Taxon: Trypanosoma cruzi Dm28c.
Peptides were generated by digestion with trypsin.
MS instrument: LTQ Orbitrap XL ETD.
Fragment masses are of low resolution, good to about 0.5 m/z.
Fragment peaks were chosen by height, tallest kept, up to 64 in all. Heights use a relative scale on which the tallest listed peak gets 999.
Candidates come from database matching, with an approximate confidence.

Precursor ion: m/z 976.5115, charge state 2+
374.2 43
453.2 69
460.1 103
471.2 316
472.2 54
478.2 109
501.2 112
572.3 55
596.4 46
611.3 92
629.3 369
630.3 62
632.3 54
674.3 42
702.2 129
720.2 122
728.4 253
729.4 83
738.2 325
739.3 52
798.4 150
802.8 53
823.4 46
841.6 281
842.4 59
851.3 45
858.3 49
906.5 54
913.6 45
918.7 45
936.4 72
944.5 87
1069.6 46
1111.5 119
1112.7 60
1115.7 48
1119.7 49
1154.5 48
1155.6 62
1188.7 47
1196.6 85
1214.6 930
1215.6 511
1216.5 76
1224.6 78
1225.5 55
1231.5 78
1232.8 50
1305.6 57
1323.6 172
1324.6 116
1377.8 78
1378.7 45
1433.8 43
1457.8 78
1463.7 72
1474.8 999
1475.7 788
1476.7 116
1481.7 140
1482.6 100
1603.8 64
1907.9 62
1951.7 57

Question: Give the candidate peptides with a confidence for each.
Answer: GSGFEPYPYLLVGTPGIGK 0.99

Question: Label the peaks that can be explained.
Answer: 374.2: y4, 453.2: y5-H2O, 460.1: b5-H2O, 471.2: y5, 472.2: y5 iso1, 478.2: b5, 572.3: y6, 611.3: y7-H2O, 629.3: y7, 630.3: y7 iso1, 720.2: b7-H2O, 728.4: y8, 729.4: y8 iso1, 738.2: b7, 739.3: b7 iso1, 823.4: y9-H2O, 841.6: y9, 842.4: y9 iso1, 1111.5: b10, 1112.7: b10 iso1, 1196.6: y12-H2O, 1214.6: y12, 1215.6: y12 iso1, 1224.6: b11, 1225.5: b11 iso1, 1305.6: b12-H2O, 1323.6: b12, 1324.6: b12 iso1, 1377.8: y13, 1378.7: y13 iso1, 1457.8: y14-NH3, 1463.7: b14-H2O, 1474.8: y14, 1475.7: y14 iso1, 1481.7: b14, 1482.6: b14 iso1, 1603.8: y15

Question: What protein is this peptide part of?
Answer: Retrotransposon hot spot (RHS) protein (TCDM_12365, V5B362), residues 442 to 460.